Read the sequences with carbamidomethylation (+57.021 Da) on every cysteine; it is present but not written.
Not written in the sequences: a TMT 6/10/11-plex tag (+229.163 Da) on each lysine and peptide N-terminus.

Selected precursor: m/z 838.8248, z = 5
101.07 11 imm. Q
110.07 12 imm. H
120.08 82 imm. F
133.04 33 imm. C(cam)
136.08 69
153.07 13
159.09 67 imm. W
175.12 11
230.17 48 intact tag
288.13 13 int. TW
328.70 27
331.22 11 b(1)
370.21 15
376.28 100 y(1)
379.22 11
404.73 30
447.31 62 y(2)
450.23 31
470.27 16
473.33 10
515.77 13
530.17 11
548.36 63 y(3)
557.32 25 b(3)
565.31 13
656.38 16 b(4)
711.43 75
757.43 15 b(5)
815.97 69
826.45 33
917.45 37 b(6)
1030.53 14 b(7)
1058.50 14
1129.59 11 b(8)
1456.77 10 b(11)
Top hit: TPEVTCLVVDLGPDDSNVQITWFVDNTEMHTAK
How sure: 0.90
Modified residues: only the fixed ones | Calculated monoisotopic mass: 4189.0753 Da | Explained intensity: 58% | Backbone bonds with an ion: 11 of 32 | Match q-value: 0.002 | Protein match: IgG constant region (A0A291NHE9) | Position in protein: 131-163 | Species: Felis catus

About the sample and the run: The sample material stems from Felis catus. Recorded for this sample: material: serum. Enzyme: trypsin. Recorded on Q Exactive.